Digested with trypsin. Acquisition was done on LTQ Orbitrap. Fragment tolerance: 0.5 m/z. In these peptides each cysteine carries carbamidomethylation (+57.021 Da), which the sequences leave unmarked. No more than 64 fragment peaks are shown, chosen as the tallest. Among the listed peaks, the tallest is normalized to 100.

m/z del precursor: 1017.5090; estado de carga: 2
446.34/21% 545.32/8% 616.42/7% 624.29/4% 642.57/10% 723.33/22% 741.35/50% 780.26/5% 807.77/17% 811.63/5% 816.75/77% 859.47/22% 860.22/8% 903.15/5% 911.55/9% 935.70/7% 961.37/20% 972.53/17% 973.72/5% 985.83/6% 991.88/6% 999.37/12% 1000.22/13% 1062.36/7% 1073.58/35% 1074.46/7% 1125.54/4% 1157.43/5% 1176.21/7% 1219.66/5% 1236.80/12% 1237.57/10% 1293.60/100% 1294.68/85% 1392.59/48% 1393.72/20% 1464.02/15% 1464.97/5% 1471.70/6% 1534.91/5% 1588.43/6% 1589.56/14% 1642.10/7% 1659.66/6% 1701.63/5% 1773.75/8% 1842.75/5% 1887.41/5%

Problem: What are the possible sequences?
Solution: TEGDPAAVGYTINEAVALSR
Conf.: very high

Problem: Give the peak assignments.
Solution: y4 at 446.34, y5 at 545.32, y6 at 616.42, y8 at 859.47, y9 at 972.53, y10 at 1073.58, y11 at 1236.80, y12 at 1293.60, y13 at 1392.59, y14 at 1464.02, y15 at 1534.91, y16²⁺ at 816.75, b7 at 642.57, b8 at 741.35, b10 at 961.37, b11 at 1062.36, b17 at 1659.66, y11-NH3 at 1219.66, y16-H2O²⁺ at 807.77, b7-H2O at 624.29, b8-H2O at 723.33, b9-H2O at 780.26, b12-H2O at 1157.43, b15-H2O at 1471.70, b19-NH3 at 1842.75, y9 M+1 at 973.72, y10 M+1 at 1074.46, y12 M+1 at 1294.68, y13 M+1 at 1393.72, y14 M+1 at 1464.97

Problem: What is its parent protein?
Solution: Transcriptional elongation regulator MINIYO (OsJ_21769, B9FTV6), residues 380 to 399; the same sequence is also encoded elsewhere (other genes: 2).